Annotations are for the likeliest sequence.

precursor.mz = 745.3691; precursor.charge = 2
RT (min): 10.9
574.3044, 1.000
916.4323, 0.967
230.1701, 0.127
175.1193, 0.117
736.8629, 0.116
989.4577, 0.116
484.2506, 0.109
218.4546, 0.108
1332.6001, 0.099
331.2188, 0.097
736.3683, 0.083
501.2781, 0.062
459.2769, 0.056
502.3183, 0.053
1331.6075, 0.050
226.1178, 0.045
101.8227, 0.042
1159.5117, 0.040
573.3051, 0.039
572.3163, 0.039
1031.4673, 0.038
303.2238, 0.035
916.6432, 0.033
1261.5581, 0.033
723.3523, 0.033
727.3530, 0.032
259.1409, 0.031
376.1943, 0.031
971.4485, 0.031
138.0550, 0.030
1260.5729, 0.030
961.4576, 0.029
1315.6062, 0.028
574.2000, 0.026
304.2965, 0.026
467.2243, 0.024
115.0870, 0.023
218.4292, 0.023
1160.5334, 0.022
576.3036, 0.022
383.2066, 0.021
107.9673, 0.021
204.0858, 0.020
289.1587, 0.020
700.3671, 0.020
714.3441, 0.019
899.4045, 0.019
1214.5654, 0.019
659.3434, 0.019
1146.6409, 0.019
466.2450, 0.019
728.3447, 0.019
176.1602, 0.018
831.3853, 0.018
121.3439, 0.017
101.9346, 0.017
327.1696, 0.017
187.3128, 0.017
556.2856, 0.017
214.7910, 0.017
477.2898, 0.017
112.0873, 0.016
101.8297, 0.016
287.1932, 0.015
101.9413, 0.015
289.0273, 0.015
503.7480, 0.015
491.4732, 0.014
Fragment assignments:
| m/z | ion |
|---|---|
| 112.0873 | immonium R-NH3 |
| 175.1193 | y(1) |
| 226.1178 | PQ internal |
| 230.1701 | tag ion |
| 259.1409 | y(2)-NH3 |
| 303.2238 | a(1) |
| 327.1696 | PQT internal |
| 331.2188 | b(1) |
| 459.2769 | b(2) |
| 484.2506 | y(4)-NH3 |
| 501.2781 | y(4) |
| 572.3163 | y(5) |
| 574.3044 | b(3) |
| 659.3434 | y(6) |
| 736.3683 | prec-H2O++ |
| 831.3853 | b(5) |
| 899.4045 | y(8)-NH3 |
| 916.4323 | y(8) |
| 961.4576 | a(7) |
| 971.4485 | b(7)-H2O |
| 989.4577 | b(7) |
| 1031.4673 | y(9) |
| 1159.5117 | y(10) |
| 1214.5654 | b(9) |
| 1315.6062 | b(10) |
Best candidate: [+229.1629]-TQDPC[+57.0215]SAPQTR, confident, 99%
Mods: a TMT 6/10/11-plex tag on the N-terminus and carbamidomethylation on C5
Calculated monoisotopic mass: 1488.7194 Da
Precursor error: +2.9 ppm
Matched intensity: 71%
Backbone bonds with an ion: 8 of 10
From protein: Utrophin (Utrn, G3V7L1)
Protein's organism: Rattus norvegicus
Order taken from the database: P4-C5, P8-Q9

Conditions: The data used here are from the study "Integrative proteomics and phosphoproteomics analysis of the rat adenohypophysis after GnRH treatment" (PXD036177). The specimen is from Rattus norvegicus. Experimental condition: material: adenohypophysis; multiplexed conditions: negative control and GnRH (gonadorelin) treated. Proteolysis: trypsin. Measured on Q Exactive HF (HCD).